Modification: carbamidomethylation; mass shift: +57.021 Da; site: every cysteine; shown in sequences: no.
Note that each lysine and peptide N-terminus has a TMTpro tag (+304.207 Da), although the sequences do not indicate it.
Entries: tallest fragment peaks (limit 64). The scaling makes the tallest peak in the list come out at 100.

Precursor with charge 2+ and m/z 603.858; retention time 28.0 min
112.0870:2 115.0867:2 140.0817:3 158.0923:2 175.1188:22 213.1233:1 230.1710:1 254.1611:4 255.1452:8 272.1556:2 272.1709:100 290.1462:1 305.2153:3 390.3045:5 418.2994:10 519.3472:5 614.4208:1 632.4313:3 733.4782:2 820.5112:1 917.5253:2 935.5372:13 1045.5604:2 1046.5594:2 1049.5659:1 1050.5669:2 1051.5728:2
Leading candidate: ITLTSDPR
ID confidence: very high, 99%
Other contenders: n/a
Share of listed intensity explained: 91%; Bonds covered: 7 of 7; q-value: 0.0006; Protein: Ubiquitin-fold modifier 1 (UFM1, P61960); Species: Homo sapiens; Measured neutral mass: 1205.701 Da
Fragment annotation:
112.0870 2 Imm-R-17
115.0867 2 ?
140.0817 3 ?
158.0923 2 y1-17
175.1188 22 y1
213.1233 1 ?
230.1710 1 ?
254.1611 4 y2-18
255.1452 8 y2-17
272.1556 2 ?
272.1709 100 y2
290.1462 1 ?
305.2153 3 cleaved tag
390.3045 5 a1
418.2994 10 b1
519.3472 5 b2
614.4208 1 b3-18
632.4313 3 b3
733.4782 2 b4
820.5112 1 b5
917.5253 2 b6-18
935.5372 13 b6
1045.5604 2 ?
1046.5594 2 ?
1049.5659 1 ?
1050.5669 2 ?
1051.5728 2 ?

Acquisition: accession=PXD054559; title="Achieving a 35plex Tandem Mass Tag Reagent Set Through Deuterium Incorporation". The sample is from Homo sapiens. Sample details: material: cells. The digesting enzyme was trypsin. The peptide ions were fragmented by HCD.